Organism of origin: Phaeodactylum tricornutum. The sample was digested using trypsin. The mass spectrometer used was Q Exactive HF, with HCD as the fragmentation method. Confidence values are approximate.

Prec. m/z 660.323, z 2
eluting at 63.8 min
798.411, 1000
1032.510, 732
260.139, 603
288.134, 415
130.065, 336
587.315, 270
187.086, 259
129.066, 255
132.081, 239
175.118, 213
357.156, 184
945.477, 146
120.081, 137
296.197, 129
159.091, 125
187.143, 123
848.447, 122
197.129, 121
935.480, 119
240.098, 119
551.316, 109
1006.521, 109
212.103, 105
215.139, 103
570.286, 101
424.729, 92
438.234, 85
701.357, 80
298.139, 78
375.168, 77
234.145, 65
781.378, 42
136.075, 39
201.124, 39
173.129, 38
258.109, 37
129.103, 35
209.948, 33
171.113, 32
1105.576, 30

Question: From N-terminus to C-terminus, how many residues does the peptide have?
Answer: Its length is 11 residues.

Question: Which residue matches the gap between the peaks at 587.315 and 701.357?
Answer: Measured gap 114.042 versus residue mass 114.043: a match to asparagine (N).

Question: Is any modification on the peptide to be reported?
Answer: No, none to report.

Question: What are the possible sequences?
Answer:
- TWSFPNPSVER [near certain]

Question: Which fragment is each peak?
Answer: 175.118: y1; 587.315: y5; 701.357: y6; 798.411: y7; 945.477: y8; 1032.510: y9; 288.134: b2; 375.168: b3; 570.286: y5-NH3; 781.378: y7-NH3; 357.156: b3-H2O; 260.139: a2; 212.103: internal-PN; 120.081: immonium F; 159.091: immonium W

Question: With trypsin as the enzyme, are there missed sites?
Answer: Zero.

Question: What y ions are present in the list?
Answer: y1, y5, y6, y7, y8 and y9.

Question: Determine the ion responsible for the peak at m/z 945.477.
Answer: m/z: 945.477 | Ion: y8 | Description: the last 8 residues (FPNPSVER), charge 1+